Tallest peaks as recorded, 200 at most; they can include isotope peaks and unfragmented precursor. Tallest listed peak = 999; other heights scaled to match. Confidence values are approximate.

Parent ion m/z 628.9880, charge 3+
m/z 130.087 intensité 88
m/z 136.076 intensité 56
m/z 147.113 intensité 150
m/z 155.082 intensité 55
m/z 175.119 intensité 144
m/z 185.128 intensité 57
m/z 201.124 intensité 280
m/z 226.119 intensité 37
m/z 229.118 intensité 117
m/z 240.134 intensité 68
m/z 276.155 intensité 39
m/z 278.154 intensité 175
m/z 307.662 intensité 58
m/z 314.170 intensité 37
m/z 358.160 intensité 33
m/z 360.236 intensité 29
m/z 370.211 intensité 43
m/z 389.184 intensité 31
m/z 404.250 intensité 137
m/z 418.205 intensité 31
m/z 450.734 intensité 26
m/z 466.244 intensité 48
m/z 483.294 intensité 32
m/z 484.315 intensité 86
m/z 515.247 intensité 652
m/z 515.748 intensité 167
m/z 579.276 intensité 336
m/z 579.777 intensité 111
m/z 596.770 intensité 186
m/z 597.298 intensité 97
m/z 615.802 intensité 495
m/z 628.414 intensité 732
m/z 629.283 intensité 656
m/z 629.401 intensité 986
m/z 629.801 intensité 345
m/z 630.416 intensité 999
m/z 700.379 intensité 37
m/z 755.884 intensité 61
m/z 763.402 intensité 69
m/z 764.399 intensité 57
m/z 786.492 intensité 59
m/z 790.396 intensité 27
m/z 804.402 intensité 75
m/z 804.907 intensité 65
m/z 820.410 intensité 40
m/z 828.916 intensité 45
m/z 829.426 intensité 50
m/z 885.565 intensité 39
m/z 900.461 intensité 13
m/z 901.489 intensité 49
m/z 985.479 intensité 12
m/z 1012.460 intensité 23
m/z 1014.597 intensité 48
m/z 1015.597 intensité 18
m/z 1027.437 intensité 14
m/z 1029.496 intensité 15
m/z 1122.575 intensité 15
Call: DLEQKEKNHVASVEMK [0.99]
Precursor error: +0.6 ppm | Bonds covered: 8 of 15 | From protein: Targeting protein for Xklp2 (Tpx2, A2APB8) | Protein positions: 129-144 | Taxon: Mus musculus | Neutral mass: 1883.942 Da | Order not fixed by the main ion series: D1-L2, E6-N8, V10-E14
Peak annotations:
130.087  y1-NH3
147.113  y1
201.124  a2
229.118  b2
278.154  y2
307.662  b5++
358.160  b3
389.184  y3-H2O
450.734  y8++
515.247  int(EQKE)
597.298  b5-NH3
700.379  y12++
755.884  y13-NH3++
763.402  y7
764.399  y7 13C
804.402  b14++
804.907  b14++ 13C
820.410  y14-NH3++
828.916  y14++
900.461  y8

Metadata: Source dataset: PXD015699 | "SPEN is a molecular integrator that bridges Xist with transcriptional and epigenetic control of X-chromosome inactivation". Sample source (organism): Mus musculus. Recorded for this sample: material: nuclear extract; extract: GFP-trap immunoprecipitate. Cleavage enzyme: trypsin. Instrument: Q Exactive HF-X; fragmentation: HCD.